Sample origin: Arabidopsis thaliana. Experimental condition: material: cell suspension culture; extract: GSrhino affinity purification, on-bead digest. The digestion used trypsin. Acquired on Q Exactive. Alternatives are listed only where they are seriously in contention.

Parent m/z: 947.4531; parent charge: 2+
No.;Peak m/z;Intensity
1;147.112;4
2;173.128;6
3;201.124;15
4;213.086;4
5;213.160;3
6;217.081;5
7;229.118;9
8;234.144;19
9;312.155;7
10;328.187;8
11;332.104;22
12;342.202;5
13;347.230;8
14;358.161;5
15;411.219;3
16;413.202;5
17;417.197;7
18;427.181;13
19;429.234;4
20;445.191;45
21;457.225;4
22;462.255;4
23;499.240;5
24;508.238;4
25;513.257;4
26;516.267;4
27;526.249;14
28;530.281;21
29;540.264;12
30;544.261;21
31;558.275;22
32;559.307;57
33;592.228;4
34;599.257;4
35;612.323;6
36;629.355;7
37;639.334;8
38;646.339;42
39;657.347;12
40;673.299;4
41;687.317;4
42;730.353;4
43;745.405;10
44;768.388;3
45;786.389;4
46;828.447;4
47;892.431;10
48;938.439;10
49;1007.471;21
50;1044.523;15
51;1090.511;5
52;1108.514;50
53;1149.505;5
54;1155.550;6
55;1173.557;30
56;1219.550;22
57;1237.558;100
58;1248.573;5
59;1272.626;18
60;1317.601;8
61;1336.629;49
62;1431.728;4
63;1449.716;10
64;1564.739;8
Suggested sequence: LSEDLVETDM(ox)VSPDISK
Estimated confidence: confident
Elemental formula: C79H132N18O33S
Cleavages seen: 15 of 16
Observed mass: 1892.892 Da
Residues the ladder does not order: L1-S2
Assigned peaks: y1 (147.11), y2 (234.14), y3 (347.23), y4 (462.26), y5 (559.31), y6 (646.34), y7 (745.41), y8 (892.43), y9 (1007.47), y10 (1108.51), y11 (1237.56), y12 (1336.63), y13 (1449.72), y14 (1564.74), b2 (201.12), b4 (445.19), b5 (558.28), b6 (657.35), b7 (786.39), b10 (1149.51), b11 (1248.57), y8-64 (828.45), y10-64 (1044.52), y10-18 (1090.51), y11-64 (1173.56), y11-18 (1219.55), y12-64 (1272.63), b3-18 (312.16), b4-18 (427.18), b5-18 (540.26), b6-18 (639.33), b12-18 (1317.60), a2 (173.13), a4 (417.20), a5 (530.28), parent-18(2+) (938.44), internal-PD (213.09), internal-LV (213.16), internal-SE (217.08), internal-DL (229.12), internal-DLV (328.19), internal-LVE (342.20), internal-EDL (358.16), internal-SPDI (413.20), internal-EDLV (457.23)